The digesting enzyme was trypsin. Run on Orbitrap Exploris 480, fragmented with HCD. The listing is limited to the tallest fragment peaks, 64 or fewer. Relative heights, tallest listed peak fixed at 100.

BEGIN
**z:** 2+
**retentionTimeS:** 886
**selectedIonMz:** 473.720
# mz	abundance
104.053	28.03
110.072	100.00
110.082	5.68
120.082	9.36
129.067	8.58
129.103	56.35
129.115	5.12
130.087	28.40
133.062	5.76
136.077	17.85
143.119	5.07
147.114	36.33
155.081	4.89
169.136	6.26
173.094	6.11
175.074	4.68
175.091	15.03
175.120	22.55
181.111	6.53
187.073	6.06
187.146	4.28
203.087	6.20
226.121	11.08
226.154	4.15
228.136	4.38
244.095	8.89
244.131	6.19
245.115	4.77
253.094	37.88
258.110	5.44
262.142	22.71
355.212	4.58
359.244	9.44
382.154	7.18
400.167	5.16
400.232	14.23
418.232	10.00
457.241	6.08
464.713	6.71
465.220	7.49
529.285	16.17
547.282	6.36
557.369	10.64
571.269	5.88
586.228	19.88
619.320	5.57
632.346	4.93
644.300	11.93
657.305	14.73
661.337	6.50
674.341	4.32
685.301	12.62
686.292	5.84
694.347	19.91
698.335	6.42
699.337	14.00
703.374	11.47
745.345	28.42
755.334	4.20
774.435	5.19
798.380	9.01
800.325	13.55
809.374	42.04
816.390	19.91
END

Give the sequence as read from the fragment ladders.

The precursor, m/z 473.720 with charge state 2+, has neutral mass 945.425 Da.

y ions: C-terminus first, starting mass water plus a proton (19.018):
y1 147.114: +128.096 = K
y2 262.142: +115.028 = D
y? 418.232: +156.090 = a gap consistent with R, or G + V
y? 547.282: +129.050 = E
y? 694.347: +147.065 = F
y? 809.374: +115.027 = D
Subtract the last y ion from the whole peptide (MH+): 137.06 = H

b series | from N-terminus | start H+ (1.007):
b2 253.094: +252.087 = a gap consistent with D + H
b3 400.167: +147.073 = F
b? 586.228: +186.061 = a gap consistent with W, or A + D, or E + G
b? 685.301: +99.073 = V
b? 800.325: +115.024 = D
Interval from the last b ion to the full peptide (MH+ less H2O): 128.10 = K

From b 586.228, y 418.232 and the neutral mass: 57.02 = G

Matched to HDFEGVDK, 945.419 Da calc.

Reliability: firm, 99%
Fragment annotation: Imm-H 110.072 | Imm-F 120.082 | y1-H2O+ 129.103 | y1-NH3+ 130.087 | y1+ 147.114 | int. EG 187.073 | y2-H2O+ 244.131 | y2-NH3+ 245.115 | b2+ 253.094 | y2+ 262.142 | b3-H2O+ 382.154 | b3+ 400.167 | y4+ 418.232 | precursor-H2O++ 464.713 | y5+ 547.282 | b5+ 586.228 | a6+ 657.305 | b6+ 685.301 | y6+ 694.347 | b7+ 800.325 | y7+ 809.374